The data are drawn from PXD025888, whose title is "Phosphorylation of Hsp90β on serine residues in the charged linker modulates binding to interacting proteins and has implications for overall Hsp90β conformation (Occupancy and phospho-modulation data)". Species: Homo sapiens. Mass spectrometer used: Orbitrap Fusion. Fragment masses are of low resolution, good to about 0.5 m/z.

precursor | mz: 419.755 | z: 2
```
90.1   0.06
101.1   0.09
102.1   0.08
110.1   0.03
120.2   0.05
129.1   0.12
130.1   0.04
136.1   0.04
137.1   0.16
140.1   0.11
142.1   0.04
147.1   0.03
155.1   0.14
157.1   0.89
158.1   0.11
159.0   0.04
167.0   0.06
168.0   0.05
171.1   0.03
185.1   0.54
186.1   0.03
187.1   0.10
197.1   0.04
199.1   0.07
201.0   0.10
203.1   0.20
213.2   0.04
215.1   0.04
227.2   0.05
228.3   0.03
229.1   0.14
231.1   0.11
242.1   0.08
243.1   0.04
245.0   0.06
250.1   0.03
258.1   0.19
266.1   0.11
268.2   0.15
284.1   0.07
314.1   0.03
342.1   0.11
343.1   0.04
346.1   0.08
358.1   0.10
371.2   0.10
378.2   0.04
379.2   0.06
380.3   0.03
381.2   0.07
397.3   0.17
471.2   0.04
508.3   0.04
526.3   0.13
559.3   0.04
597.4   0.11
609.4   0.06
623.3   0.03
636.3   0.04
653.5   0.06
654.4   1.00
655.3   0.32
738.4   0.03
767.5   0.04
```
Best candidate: ALGAEIVR[+10.0083] (99%)
Modifications: a heavy SILAC label on R8; Intensity explained: 49%; Bonds covered: 6 of 7; Protein's organism: Homo sapiens
Annotation:
ion	m/z
y2	284.1
y3	397.3
y4	526.3
y5	597.4
y6	654.4
y7	767.5
b3	242.1
y2-H2O	266.1
y3-H2O	379.2
y4-H2O	508.3
a2	157.1
y1 or b2	185.1
y6 iso1	655.3